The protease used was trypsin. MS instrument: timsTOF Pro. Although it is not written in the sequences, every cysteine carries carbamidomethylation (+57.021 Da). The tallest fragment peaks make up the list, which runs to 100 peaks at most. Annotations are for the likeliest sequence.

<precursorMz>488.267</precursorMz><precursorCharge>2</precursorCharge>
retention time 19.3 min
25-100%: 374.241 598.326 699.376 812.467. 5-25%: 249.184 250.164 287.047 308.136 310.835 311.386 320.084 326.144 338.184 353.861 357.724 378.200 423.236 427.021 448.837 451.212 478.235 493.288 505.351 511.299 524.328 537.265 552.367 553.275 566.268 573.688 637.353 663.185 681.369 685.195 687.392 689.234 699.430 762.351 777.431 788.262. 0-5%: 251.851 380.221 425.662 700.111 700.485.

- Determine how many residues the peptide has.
  Length: 8 residues.

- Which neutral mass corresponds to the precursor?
  974.519 Da, found by subtracting 1.00728 from the m/z and multiplying the difference by 2.

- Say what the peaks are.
  - y(3), 374.241
- y(4), 511.299
- y(5), 598.326
- y(6), 699.376
- y(7), 812.467
- b(3), 378.200
- y(4)-H2O, 493.288
- y(6)-H2O, 681.369
- int TSH-H2O, 308.136
- int TSH, 326.144

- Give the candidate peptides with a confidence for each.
  - YITSHVQK - 0.98

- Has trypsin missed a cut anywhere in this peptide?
  None present.